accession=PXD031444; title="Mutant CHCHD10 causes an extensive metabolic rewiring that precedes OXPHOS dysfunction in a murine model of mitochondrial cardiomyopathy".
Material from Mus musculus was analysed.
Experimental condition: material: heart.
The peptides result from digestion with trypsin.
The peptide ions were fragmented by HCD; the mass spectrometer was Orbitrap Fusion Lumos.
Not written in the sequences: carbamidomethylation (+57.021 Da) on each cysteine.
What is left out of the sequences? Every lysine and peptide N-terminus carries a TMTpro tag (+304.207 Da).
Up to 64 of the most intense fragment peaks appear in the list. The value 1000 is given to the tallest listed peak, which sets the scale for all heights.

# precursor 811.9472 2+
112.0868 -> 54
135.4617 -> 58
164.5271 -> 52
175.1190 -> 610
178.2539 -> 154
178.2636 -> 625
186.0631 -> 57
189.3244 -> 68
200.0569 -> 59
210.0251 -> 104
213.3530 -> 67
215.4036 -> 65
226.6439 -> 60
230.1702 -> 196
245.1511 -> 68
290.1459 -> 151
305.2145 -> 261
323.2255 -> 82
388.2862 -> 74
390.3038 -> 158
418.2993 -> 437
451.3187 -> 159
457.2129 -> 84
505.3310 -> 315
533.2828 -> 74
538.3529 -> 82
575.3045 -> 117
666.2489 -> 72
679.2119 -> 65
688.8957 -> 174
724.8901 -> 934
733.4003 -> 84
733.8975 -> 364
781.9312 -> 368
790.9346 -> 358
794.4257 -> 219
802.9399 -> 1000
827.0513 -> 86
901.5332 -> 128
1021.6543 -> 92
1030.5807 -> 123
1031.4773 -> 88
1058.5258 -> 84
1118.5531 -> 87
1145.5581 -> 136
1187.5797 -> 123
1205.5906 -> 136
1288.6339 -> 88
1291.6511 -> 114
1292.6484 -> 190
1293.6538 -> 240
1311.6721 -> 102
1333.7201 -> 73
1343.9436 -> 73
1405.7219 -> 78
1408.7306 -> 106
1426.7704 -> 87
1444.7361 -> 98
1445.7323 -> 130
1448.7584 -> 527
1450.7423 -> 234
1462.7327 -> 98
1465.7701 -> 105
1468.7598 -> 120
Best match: LSPVAEEFRDR (firm, 98%)
PTMs: only the fixed ones | Calculated mass: 1621.8749 Da | Mass error: +3.1 ppm | Explained intensity: 45% | Bonds covered: 6 of 10 | Species: Mus musculus | Observed mass: 1621.880 Da
What each peak is: 802.94 -> precursor-H2O++; 724.89 -> b10++; 175.12 -> y1; 1448.76 -> b10; 418.30 -> b1; 505.33 -> b2; 305.21 -> intact tag; 390.30 -> a1; 290.15 -> y2; 1205.59 -> y10; 901.53 -> b6; 1030.58 -> b7; 1187.58 -> y10-H2O; 575.30 -> y4-H2O; 1118.55 -> y9; 112.09 -> R-NH3 immonium